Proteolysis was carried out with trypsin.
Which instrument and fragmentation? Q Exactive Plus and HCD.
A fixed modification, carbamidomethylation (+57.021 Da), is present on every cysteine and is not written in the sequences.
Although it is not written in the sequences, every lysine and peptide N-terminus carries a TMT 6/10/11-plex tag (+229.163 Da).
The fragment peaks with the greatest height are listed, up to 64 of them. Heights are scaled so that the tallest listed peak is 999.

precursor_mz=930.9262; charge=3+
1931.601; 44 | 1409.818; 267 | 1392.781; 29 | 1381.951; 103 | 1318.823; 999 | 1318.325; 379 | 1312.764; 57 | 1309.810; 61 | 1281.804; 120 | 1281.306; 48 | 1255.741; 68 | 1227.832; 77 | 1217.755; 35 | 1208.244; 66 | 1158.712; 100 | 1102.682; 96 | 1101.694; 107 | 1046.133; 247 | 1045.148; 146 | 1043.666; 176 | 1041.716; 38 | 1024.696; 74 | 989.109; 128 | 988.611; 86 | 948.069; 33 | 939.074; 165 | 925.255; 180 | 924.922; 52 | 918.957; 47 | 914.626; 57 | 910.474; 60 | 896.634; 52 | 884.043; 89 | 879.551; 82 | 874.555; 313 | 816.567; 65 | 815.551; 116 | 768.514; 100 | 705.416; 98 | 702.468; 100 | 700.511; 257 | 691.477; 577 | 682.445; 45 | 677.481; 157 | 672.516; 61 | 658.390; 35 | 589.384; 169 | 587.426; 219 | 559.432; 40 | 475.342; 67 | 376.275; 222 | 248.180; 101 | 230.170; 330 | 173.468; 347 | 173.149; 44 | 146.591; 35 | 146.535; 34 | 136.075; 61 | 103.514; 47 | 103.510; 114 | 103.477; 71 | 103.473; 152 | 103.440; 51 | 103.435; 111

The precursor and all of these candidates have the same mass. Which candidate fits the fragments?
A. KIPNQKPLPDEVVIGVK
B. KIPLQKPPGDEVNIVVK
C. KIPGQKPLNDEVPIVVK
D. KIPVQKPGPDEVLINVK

KIPVQKPGPDEVLINVK, candidate D. Matched b and y fragment ions: 8 for A, 8 for B, 8 for C and 28 for D.

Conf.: 99%
Marked peaks: cleaved tag (230.170), y1 (376.275), y2 (475.342), a1 (559.432), b1 (587.426), y3 (589.384), a2 (672.516), int. PVQK (682.445), b6²⁺ (691.477), b2 (700.511), y4 (702.468), y11²⁺ (705.416), b8²⁺ (768.514), y5 (815.551), b10²⁺ (874.555), y12²⁺ (884.043), b4 (896.634), y6 (914.626), parent-H2O³⁺ (924.922), parent-NH3³⁺ (925.255), b11²⁺ (939.074), y13²⁺ (948.069), b12²⁺ (988.611), b12²⁺ M+1 (989.109), b5 (1024.696), y7 (1043.666), b13²⁺ (1045.148), y15²⁺ (1046.133), b14²⁺ (1101.694), y16²⁺ (1102.682), b16²⁺ (1208.244), y9 (1255.741), y10 (1312.764), b6 (1381.951), y11-NH3 (1392.781), y11 (1409.818)